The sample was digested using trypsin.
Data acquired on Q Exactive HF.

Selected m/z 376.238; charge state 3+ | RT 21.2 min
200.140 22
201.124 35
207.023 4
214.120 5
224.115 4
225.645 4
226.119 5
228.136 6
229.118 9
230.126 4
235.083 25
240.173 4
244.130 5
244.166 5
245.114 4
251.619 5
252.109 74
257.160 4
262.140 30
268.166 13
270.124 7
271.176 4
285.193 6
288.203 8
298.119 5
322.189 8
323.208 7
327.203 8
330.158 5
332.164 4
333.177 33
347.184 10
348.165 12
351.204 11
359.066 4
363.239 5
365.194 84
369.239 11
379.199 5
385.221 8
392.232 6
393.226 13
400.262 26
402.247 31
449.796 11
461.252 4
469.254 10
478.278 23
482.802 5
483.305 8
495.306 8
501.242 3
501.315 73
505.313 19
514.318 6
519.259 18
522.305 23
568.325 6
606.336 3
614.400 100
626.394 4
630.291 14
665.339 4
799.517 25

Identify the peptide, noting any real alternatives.
VEVK(cam)IVNIR
Reliability: fairly confident

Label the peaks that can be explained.
201.124 is a2; 229.118 is b2; 271.176 is y2-NH3; 288.203 is y2; 327.203 is internal IVN; 385.221 is y3-NH3; 400.262 is y6++; 402.247 is y3; 449.796 is y7++; 483.305 is y4-H2O; 501.315 is y4; 505.313 is y8-H2O++; 514.318 is y8++; 614.400 is y5; 626.394 is b5; 799.517 is y6